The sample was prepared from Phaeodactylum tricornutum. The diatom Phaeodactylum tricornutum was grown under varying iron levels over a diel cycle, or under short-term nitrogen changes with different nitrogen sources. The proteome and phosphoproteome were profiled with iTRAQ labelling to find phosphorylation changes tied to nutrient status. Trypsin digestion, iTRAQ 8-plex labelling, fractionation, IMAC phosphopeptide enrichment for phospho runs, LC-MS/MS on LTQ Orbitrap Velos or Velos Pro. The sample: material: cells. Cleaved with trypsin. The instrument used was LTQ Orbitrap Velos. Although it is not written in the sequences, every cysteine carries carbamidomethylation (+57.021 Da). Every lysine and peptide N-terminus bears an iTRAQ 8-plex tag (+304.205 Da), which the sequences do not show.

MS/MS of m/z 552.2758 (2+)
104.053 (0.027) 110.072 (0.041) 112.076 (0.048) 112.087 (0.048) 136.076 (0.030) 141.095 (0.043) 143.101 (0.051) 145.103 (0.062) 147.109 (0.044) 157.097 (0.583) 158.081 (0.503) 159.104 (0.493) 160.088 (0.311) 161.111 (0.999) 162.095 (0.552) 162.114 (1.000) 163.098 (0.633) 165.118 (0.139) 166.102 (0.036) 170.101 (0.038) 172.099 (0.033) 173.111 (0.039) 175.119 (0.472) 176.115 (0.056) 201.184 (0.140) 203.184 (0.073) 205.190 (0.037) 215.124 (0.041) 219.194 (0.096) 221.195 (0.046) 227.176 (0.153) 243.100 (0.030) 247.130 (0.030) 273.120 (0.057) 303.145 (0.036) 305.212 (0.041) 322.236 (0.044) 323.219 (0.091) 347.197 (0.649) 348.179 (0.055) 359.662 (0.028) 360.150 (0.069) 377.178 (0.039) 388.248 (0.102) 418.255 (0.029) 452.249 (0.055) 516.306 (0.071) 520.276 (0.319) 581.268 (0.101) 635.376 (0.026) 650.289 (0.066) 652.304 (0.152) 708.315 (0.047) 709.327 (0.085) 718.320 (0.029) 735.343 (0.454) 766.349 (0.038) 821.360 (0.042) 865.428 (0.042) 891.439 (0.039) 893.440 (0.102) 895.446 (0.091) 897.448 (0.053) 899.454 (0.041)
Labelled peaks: y1 +R at 175.119 | y3 +SD at 377.178 | y5 +GF at 581.268 | y6 +A at 652.304 | b1 +M[Oxidation] at 452.249 | y2-NH3 at 273.120 | y3-NH3 at 360.150 | b3-CH4SO at 516.306 | p-CH4SO(2+) at 520.276 | Imm-M at 104.053 | Imm-R-NH3 at 112.087 | tag ion at 305.212
Match: M[Oxidation]AGFSDR
Estimated confidence: fairly confident
Chemical formula: C39[13C]7H74N13[15N]O15S
Calculated mass: 1102.5384 Da
Bond coverage: 4 of 6
Protein: Carbamoyl-phosphate synthase (glutamine-hydrolyzing) (PTTT1_LOCUS19455, A0A8J9TBH4)
Residues: 740-746